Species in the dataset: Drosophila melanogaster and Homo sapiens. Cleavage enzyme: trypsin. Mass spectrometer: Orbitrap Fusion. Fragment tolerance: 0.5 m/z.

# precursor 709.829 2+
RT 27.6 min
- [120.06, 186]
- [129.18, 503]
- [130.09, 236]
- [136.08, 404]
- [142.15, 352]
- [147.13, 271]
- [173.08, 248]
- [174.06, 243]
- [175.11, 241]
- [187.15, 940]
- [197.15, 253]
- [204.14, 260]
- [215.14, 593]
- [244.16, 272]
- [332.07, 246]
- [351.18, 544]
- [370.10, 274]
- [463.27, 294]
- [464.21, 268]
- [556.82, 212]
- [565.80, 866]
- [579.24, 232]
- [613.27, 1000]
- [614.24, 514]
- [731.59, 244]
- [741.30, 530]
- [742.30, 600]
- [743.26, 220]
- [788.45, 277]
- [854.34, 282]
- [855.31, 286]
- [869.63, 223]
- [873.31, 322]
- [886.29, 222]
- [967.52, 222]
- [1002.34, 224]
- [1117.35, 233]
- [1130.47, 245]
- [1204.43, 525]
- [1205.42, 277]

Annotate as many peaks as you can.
{"y1": 147.13, "y2": 204.14, "y3": 351.18, "y4": 464.21, "y5": 579.24, "y6": 742.30, "y7": 873.31, "y8": 1002.34, "y9": 1117.35, "y10": 1204.43, "b2": 215.14, "y7-H2O": 855.31, "b2-H2O": 197.15, "a2": 187.15, "imm F": 120.06, "imm Y": 136.08, "y6 isotope": 743.26, "y10 isotope": 1205.42}

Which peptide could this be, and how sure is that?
{"ITSDEMYDIFGK": "high"}

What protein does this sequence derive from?
Splicing factor 3B subunit 6 (Sf3b6, Q9VRV7, Drosophila melanogaster), residues 26 to 37.

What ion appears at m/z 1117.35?
The ion y9 gives the peak at m/z 1117.35; it corresponds to the last 9 residues (DEMYDIFGK), charge 1+.

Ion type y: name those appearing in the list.
y1, y2, y3, y4, y5, y6, y7, y8, y9 and y10.